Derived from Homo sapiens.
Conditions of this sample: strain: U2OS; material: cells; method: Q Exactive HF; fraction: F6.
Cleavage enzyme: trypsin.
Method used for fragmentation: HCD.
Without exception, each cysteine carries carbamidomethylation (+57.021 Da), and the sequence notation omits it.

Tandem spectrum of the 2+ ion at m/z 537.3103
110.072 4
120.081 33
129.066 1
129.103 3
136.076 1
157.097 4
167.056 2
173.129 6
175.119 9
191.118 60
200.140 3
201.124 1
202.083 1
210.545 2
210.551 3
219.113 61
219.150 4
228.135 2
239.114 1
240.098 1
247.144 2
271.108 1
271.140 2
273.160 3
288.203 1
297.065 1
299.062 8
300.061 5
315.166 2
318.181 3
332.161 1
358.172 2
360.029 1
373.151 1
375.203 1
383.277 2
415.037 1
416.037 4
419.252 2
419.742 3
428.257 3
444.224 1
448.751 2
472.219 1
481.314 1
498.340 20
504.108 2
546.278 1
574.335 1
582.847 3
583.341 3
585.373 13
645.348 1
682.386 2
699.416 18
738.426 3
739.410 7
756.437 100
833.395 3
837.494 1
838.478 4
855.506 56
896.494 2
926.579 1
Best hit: AFVGNSPLLR
Confidence: 99%
PTMs: none
Elemental formula: C49H80N14O13
Calculated mass: 1072.6029 Da
Precursor mass error: +2.9 ppm
Taxon: Homo sapiens
Marked peaks: 756.437 = y7, 219.113 = b2, 191.118 = a2, 855.506 = y8, 120.081 = imm(F), 498.340 = y4, 699.416 = y6, 585.373 = y5, 175.119 = y1, 739.410 = y7-NH3, 219.150 = FV-CO internal, 157.097 = VG internal, 838.478 = y8-NH3, 318.181 = b3, 129.103 = VG-CO internal, 419.742 = y8-NH3++, 428.257 = y8++, 738.426 = y7-H2O, 271.140 = VGN internal, 419.252 = y8-H2O++, 383.277 = y3-H2O, 247.144 = FV internal, 358.172 = VGNS internal, 682.386 = y6-NH3, 481.314 = y4-NH3, 375.203 = b4, 472.219 = b5-NH3, 202.083 = NS internal, 288.203 = y2, 837.494 = y8-H2O